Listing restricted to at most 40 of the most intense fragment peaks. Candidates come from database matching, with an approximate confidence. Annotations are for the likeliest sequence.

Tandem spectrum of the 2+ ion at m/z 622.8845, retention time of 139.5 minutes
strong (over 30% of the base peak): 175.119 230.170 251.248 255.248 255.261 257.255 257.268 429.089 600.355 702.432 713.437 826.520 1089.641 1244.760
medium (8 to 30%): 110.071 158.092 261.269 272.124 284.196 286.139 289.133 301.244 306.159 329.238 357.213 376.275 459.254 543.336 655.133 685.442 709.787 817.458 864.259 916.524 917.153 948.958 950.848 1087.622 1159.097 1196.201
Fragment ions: 175.119 is y1, 306.159 is y2, 702.432 is y6, 817.458 is y7, 916.524 is y8, 329.238 is b1, 543.336 is b3, 600.355 is b4, 713.437 is b5, 826.520 is b6, 158.092 is y1-NH3, 289.133 is y2-NH3, 301.244 is a1, 685.442 is a5, 1244.760 is prec, 272.124 is int. VDG, 284.196 is int. GLL, 286.139 is int. DGL, 230.170 is tag ion
ID: (+229.16)-VVDGLLIMR, 0.99
Formula: C53[13C]4H102N13[15N]O14S
Calculated mass: 1243.7525 Da
Intensity explained: 53%
Bonds covered: 8 of 8
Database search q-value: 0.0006
Taxon: Cyprinodon variegatus
Precursor neutral mass: 1243.754 Da

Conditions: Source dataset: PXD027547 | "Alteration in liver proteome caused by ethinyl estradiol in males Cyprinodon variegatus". In terms of species, the sample is from Cyprinodon variegatus. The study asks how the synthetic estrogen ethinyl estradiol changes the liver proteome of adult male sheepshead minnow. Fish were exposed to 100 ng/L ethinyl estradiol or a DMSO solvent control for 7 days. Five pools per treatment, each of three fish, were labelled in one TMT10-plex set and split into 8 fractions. Digest: trypsin. What were the spectra measured on? LTQ Orbitrap Elite.